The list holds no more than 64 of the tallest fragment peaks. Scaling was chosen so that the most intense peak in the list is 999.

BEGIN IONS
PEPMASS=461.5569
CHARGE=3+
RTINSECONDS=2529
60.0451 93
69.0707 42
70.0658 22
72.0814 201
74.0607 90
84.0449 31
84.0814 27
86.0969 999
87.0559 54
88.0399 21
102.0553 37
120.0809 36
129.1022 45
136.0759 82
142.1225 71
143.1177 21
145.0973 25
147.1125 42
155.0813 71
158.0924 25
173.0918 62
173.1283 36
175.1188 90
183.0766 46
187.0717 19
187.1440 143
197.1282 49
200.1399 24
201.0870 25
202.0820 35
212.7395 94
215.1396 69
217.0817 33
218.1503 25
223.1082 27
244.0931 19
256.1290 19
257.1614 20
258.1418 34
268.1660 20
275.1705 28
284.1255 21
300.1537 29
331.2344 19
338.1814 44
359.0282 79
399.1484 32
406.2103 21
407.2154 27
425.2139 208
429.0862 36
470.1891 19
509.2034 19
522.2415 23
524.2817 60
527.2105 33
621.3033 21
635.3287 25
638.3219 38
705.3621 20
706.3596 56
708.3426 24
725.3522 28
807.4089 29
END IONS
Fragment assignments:
60.0451: imm S
72.0814: imm V
74.0607: imm T
84.0449: imm E-H2O
86.0969: imm L/I
87.0559: imm N
88.0399: imm D
102.0553: a1
136.0759: imm Y
158.0924: y1-NH3
173.0918: a2
175.1188: y1
183.0766: b2-H2O
187.0717: int. DA
201.0870: b2
202.0820: int. SN
217.0817: int. TD
244.0931: int. DAG
258.1418: int. GLS
284.1255: b3-H2O
338.1814: y2
399.1484: b4-H2O
425.2139: y3
470.1891: b5-H2O
524.2817: y4
527.2105: b6-H2O
621.3033: y5-NH3
638.3219: y5
725.3522: y6
Peptide: EATDAGLSNVSYR
Reliability: 99%
Mods: none | Formula: C57H91N17O23 | Calculated mass: 1381.6474 Da | Intensity explained: 65% | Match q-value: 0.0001 | Neutral mass: 1381.649 Da

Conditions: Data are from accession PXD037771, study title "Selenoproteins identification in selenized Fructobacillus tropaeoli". Taxon: Fructobacillus tropaeoli. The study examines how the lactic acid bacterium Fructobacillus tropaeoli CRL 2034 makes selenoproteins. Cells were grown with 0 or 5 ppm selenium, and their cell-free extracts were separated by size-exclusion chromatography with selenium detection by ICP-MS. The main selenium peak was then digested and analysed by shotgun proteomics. Experimental condition: strain: CRL 2034; material: cell-free extract; medium: MRSf; time: 24 h growth; extract: size-exclusion chromatography selenium peak fraction, trypsin digest. The peptides result from digestion with trypsin. Peptides were fragmented with HCD and the spectra were recorded on Q Exactive HF.